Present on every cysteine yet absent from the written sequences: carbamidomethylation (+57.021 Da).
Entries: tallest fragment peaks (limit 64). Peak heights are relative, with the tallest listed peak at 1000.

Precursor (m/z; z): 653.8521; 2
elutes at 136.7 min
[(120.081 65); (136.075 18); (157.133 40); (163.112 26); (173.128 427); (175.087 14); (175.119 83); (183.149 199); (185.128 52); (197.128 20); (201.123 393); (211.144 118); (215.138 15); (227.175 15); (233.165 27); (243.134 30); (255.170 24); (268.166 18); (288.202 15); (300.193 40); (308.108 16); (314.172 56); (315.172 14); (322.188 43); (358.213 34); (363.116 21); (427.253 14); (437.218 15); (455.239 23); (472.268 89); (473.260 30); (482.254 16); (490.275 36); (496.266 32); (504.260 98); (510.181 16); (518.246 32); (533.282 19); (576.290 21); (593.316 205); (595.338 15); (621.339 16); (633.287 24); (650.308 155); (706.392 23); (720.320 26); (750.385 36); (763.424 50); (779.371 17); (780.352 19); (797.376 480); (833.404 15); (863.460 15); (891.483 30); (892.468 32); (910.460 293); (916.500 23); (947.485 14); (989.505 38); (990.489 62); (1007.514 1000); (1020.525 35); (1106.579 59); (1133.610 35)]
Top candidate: SLVPLFCW[Oxidation]LR
Assignment confidence: 0.90
Alternative assignments: none
Modified residues: oxidation on W8; Error: -0.5 ppm; Matched intensity: 77%; Backbone bonds with an ion: 8 of 9; Protein match: S-adenosylmethionine-dependent nucleotide dehydratase RSAD2 (RSAD2, Q8WXG1); Species: Homo sapiens; Observed mass: 1305.690 Da; Order not fixed by the main ion series: S1-L2
Fragment matches: 1007.514 [y7], 797.376 [y5], 173.128 [a2], 201.123 [b2], 910.460 [y6], 183.149 [int. PL-CO], 650.308 [y4], 211.144 [int. PL], 504.260 [y7(2+)], 472.268 [y3-H2O], 175.119 [y1], 120.081 [F immonium], 990.489 [y7-NH3], 1106.579 [y8], 300.193 [b3], 490.275 [y3], 358.213 [int. PLF], 518.246 [int. PLFC], 720.320 [int. PLFCW[Oxidation]], 633.287 [y4-NH3], 197.128 [int. VP], 780.352 [y5-NH3], 510.181 [int. FCW[Oxidation]], 308.108 [int. FC], 833.404 [int. PLFCW[Oxidation]L], 288.202 [y2]

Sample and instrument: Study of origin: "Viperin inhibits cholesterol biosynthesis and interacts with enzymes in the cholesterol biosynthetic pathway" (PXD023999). The sample derives from Homo sapiens. The study asks how the antiviral protein viperin affects cholesterol biosynthesis and which proteins it binds. FLAG-tagged viperin or empty vector was expressed in HEK293T cells, and anti-FLAG immunoprecipitates were analysed by label-free proteomics in triplicate to define the viperin interactome. Conditions of this sample: strain: HEK293T; material: cells; genotype: 3x-FLAG-viperin overexpression; treatment: anti-FLAG pull-down; extract: anti-FLAG immunoprecipitation. Proteolysis: trypsin. Instrument and fragmentation method: Orbitrap Fusion, HCD.